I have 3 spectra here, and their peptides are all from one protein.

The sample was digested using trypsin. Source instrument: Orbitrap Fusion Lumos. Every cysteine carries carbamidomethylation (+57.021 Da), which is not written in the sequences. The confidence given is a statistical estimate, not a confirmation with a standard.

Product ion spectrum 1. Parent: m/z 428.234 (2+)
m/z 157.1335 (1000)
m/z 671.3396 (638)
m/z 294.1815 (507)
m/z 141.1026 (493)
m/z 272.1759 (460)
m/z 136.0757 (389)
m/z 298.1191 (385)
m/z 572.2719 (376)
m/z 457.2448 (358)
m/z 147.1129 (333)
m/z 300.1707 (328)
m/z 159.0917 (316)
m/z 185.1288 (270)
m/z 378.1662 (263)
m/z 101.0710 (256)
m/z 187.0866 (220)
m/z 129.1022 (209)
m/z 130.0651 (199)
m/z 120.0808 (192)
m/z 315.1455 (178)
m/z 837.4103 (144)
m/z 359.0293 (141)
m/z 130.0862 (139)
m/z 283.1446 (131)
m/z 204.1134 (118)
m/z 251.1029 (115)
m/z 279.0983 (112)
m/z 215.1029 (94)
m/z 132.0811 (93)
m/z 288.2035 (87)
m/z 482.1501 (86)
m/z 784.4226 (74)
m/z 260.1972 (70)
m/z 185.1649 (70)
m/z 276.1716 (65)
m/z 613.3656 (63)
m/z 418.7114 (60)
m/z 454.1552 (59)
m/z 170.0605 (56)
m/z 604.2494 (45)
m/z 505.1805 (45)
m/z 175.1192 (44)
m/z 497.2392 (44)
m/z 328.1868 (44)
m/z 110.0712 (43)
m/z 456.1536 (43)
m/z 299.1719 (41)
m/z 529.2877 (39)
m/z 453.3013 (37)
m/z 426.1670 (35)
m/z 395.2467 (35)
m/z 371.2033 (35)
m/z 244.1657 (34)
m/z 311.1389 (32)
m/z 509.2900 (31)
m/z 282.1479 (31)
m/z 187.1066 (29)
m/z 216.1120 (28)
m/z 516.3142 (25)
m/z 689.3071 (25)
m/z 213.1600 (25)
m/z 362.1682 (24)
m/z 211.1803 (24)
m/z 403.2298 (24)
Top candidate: ALVDYFK
P(correct): 0.99
Fragment ions:
ion	m/z
y1	147.1129
y2	294.1815
y3	457.2448
y4	572.2719
y5	671.3396
y6	784.4226
b2	185.1288
y1-H2O	129.1022
y1-NH3	130.0862
y2-H2O	276.1716
a2	157.1335
int LV-CO	185.1649
int VD-CO	187.1066
int LV	213.1600
int VD	215.1029
int DY-CO	251.1029
int DY	279.0983
int YF-CO	283.1446
int YF	311.1389
int LVD	328.1868
int VDY	378.1662
int DYF	426.1670
immonium F	120.0808
immonium Y	136.0757

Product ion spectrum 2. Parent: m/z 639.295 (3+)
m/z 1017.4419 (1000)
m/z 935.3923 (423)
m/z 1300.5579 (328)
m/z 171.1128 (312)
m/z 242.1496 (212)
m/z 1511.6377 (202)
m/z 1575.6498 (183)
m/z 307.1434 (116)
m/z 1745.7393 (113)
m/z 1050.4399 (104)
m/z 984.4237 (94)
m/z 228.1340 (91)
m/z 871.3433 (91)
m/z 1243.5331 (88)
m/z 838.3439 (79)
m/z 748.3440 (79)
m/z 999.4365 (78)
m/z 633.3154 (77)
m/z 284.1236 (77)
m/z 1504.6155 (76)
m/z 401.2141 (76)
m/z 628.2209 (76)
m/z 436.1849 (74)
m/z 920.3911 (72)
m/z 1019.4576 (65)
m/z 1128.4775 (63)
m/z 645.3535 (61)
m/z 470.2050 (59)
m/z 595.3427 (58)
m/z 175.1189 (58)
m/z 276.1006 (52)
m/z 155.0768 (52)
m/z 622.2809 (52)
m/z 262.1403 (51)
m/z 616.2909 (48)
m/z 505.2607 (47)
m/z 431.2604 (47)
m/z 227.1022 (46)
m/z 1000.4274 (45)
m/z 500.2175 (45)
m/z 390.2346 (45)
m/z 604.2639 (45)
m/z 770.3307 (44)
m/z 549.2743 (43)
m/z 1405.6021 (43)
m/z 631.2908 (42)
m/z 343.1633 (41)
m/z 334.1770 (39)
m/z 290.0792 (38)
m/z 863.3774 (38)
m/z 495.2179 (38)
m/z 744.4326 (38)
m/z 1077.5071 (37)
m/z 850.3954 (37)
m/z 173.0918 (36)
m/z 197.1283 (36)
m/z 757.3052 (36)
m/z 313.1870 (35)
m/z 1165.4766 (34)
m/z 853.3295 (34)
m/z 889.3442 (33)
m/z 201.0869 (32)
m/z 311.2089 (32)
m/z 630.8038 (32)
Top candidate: AVAVAGM[Oxidation]GPEPGDDQDKDK
P(correct): 0.99
Fragment ions:
ion	m/z
y2	262.1403
y3	390.2346
y4	505.2607
y5	633.3154
y6	748.3440
y7	863.3774
y8	920.3911
y9	1017.4419
y11	1243.5331
y11++	622.2809
y12	1300.5579
y14	1504.6155
y15	1575.6498
y17	1745.7393
b2	171.1128
b3	242.1496
y5-NH3	616.2909
y9-H2O	999.4365
y9-NH3	1000.4274
y9-H2O++	500.2175
y10-H2O	1128.4775
int PE	227.1022
int VAG	228.1340
int AGM[Oxidation]	276.1006
int GPE	284.1236
int PGDDQD	628.2209

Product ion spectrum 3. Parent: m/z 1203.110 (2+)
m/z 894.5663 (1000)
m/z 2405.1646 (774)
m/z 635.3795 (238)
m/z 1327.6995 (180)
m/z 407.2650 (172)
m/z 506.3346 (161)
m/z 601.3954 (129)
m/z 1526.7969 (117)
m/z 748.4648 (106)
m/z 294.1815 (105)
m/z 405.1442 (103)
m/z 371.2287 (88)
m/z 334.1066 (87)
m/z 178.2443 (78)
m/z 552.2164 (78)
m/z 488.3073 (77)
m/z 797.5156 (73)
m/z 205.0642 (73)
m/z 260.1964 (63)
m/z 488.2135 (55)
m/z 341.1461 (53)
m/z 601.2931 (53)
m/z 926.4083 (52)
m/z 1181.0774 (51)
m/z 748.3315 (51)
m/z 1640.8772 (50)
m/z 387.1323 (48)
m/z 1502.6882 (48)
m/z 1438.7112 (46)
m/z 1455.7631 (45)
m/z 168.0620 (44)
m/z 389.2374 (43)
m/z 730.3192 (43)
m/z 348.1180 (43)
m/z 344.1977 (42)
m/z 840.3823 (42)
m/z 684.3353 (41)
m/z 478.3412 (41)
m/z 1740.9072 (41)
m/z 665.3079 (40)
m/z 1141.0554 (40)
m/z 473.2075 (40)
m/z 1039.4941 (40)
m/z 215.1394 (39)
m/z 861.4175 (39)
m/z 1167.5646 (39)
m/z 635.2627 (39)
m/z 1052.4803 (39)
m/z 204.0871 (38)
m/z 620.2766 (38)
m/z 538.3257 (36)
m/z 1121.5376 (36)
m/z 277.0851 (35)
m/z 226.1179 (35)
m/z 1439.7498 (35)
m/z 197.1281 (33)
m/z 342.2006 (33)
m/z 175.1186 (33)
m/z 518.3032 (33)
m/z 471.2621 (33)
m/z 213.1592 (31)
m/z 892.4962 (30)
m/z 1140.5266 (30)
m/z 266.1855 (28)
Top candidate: GM[Oxidation]EAFLTIAQGSCEPPVLVELK
P(correct): 0.99
Fragment ions:
ion	m/z
y2	260.1964
y3	389.2374
y4	488.3073
y5	601.3954
y7	797.5156
y8	894.5663
y12	1327.6995
y13	1455.7631
y14	1526.7969
y16	1740.9072
b2	205.0642
b3	334.1066
b4	405.1442
b5	552.2164
b6	665.3079
y3-H2O	371.2287
y13-NH3	1438.7112
b4-CH4SO	341.1461
b4-H2O	387.1323
b5-CH4SO	488.2135
b7-H2O	748.3315
b8-H2O	861.4175
int PV	197.1281
int VL	213.1592
int LT	215.1394
int M[Oxidation]E	277.0851
int PPV	294.1815
int LVE	342.2006
int PPVL	407.2650
int PPVLV	506.3346
int PVLVE	538.3257
int PPVLVE	635.3795

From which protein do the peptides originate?
Cytosol aminopeptidase domain-containing protein (g.27273, A0A1B6GLC1, Cuerna arida).

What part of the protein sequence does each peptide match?
AVAVAGMGPEPGDDQDKDK (4-22), GMEAFLTIAQGSCEPPVLVELK (159-180), ALVDYFK (421-427).

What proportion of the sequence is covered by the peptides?
11% coverage, from 48 of 433 residues.